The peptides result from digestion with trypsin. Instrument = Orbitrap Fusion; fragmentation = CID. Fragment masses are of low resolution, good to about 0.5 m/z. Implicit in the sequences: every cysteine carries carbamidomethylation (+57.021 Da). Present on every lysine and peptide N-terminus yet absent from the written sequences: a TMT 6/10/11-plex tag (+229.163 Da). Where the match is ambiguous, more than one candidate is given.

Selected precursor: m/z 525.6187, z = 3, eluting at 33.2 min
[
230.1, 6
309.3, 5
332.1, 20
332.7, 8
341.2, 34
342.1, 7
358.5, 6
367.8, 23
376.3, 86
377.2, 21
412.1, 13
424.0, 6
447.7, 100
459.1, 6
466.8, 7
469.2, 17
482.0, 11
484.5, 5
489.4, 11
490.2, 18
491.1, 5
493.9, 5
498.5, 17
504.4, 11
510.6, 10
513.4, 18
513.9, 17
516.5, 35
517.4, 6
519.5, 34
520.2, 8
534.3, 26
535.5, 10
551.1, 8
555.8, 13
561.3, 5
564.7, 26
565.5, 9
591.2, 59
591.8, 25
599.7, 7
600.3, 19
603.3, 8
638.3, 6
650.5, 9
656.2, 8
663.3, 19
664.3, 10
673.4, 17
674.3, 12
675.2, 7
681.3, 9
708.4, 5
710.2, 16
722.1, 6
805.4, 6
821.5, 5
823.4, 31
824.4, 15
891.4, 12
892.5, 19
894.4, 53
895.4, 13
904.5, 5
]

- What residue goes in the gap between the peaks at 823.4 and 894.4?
  The gap is 71.0, which matches alanine (A), residue mass 71.0.

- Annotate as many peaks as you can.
  447.7: b6++
376.3: y1
591.2: b9-H2O++
894.4: b6
341.2: y4++
519.5: precursor-H2O+++
823.4: b5
534.3: y3
564.7: b8++
367.8: y5-H2O++
377.2: y1 M+1
600.3: b9++
710.2: b4
824.4: b5 M+1
895.4: b6 M+1
555.8: b8-H2O++
681.3: y4
805.4: b5-H2O
561.3: b3-H2O

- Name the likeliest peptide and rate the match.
  1. YADMLAM[Oxidation]SAK (near certain, 99%)

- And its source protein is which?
  Tryptophanase (tnaA, Q8XB34), residues 260 to 269.

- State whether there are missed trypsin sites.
  It has none.

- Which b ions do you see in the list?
  b4, b5, b6, b8 and b9.

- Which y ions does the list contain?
  y1, y3 and y4.